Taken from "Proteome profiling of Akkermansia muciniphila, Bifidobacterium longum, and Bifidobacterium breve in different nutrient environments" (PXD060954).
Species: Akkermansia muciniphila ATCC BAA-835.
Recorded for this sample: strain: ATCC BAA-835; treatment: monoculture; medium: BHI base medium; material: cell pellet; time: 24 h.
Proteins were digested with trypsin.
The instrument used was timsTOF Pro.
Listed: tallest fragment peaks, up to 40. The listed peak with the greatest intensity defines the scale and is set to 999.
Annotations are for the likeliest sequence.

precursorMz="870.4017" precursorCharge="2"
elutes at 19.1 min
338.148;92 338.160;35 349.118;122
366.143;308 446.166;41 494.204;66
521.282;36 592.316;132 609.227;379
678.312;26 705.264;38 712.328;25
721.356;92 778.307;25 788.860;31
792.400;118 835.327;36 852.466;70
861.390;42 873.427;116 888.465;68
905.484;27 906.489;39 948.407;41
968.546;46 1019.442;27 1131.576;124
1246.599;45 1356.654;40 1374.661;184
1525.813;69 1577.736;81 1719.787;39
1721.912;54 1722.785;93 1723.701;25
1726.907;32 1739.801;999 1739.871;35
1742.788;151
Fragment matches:
  338.148 a2
  366.143 b2
  446.166 internal-W(ox)QD
  494.204 b3
  521.282 y4
  592.316 y5
  609.227 b4
  721.356 y6
  788.860 y13^2
  792.400 y7
  835.327 b6
  861.390 precursor-H2O^2
  888.465 y8-NH3
  905.484 y8
  948.407 b7
  1019.442 b8
  1131.576 y10
  1246.599 y11
  1356.654 y12-H2O
  1374.661 y12
  1739.801 precursor
Proposed sequence: YW(ox)QDPELAEAFQAR
Probability: 0.90
Elemental formula: C79H110N20O25
Precursor error: -3.6 ppm
Explained intensity: 72%
Bond coverage: 9 of 13
Measured neutral mass: 1738.789 Da